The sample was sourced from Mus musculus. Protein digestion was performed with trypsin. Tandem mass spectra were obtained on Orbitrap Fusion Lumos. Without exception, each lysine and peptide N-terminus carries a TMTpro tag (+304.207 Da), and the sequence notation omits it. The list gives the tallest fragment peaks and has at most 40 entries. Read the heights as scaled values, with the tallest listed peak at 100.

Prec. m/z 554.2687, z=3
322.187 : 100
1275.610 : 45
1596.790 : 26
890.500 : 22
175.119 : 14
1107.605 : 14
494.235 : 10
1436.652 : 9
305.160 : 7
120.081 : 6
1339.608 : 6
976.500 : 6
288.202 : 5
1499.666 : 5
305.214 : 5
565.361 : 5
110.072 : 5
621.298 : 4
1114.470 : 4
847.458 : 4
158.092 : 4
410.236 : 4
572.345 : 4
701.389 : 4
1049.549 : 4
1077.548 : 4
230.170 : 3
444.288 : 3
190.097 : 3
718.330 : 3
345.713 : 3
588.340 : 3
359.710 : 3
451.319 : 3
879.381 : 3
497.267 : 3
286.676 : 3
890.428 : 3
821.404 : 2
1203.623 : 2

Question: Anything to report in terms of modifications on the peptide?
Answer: Yes, this peptide has oxidation on M7.

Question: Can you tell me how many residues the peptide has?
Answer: Number of residues: 10.

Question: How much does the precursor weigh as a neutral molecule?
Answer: Applying (m/z − 1.00728) × 3 yields 1659.784 Da.

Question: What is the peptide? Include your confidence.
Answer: RQEEETM[Oxidation]DFR
Reliability: secure, 99%
Also possible: nothing close

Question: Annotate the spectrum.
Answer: {"120.081": "Imm-F", "158.092": "y1-NH3", "175.119": "y1", "286.676": "b2-NH3++", "305.160": "y2-NH3", "305.214": "intact tag", "322.187": "y2", "359.710": "b3++", "572.345": "b2-NH3", "621.298": "y5-CH4SO", "701.389": "b3-NH3", "847.458": "b4", "879.381": "y7-CH4SO", "976.500": "b5", "1049.549": "a6", "1077.548": "b6", "1275.610": "b8-CH4SO", "1339.608": "b8"}

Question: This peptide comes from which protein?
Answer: RAC-alpha serine/threonine-protein kinase (Akt1, P31750), residues 112 to 121.